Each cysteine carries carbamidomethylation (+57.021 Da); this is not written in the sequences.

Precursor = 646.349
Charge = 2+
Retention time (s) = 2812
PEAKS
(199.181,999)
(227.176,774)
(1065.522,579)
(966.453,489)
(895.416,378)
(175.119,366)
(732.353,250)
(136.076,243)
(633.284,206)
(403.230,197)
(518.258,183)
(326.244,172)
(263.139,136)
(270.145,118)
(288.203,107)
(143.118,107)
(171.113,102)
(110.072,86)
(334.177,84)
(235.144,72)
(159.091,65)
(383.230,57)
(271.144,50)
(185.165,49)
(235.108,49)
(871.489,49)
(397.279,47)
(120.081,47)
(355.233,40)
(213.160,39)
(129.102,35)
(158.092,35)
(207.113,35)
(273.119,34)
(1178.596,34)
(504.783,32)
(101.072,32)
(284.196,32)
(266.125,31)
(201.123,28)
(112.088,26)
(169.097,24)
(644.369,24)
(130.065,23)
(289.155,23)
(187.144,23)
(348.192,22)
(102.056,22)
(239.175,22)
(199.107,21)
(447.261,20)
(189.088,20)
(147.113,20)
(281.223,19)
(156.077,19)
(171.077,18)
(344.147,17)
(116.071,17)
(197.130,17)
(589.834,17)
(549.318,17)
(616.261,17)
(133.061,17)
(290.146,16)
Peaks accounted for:
y1 +R: 175.119
y2 +D: 290.146
y3 +L: 403.230
y4 +D: 518.258
y5 +D: 633.284
y6 +V: 732.353
y7 +Y: 895.416
y8 +A: 966.453
y9 +V: 1065.522
y10 +I: 1178.596
b2 +LI: 227.176
b3 +V: 326.244
b4 +A: 397.279
y1-NH3: 158.092
y2-NH3: 273.119
y5-NH3: 616.261
a2: 199.181
int(VA-CO): 143.118
int(VA): 171.113
int(IV-CO): 185.165
int(AY-CO): 207.113
int(IV): 213.160
int(AY): 235.108
int(YV-CO): 235.144
int(YV): 263.139
int(IVA): 284.196
int(VAY): 334.177
int(DDL): 344.147
int(IVAY): 447.261
R-NH3 immonium: 112.088
Y immonium: 136.076
Interpretation: LIVAYVDDLDR, 0.99
Modifications: none; Explained intensity: 83%; Cleavages seen: 10 of 10; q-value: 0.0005; Source protein: Transcription elongation regulator 1 (TCERG1, O14776); Order not fixed by the main ion series: none

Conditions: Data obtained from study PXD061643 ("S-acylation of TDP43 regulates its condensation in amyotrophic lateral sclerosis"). Organism: Homo sapiens. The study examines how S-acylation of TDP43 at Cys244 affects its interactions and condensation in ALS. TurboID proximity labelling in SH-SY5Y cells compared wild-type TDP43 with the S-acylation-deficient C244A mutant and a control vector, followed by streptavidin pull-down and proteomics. The sample: strain: SH-SY5Y; material: cells; genotype: TurboID-TDP43 wild type; extract: streptavidin pull-down. Digestion protease: trypsin. Note that the data were acquired on Q Exactive with HCD fragmentation.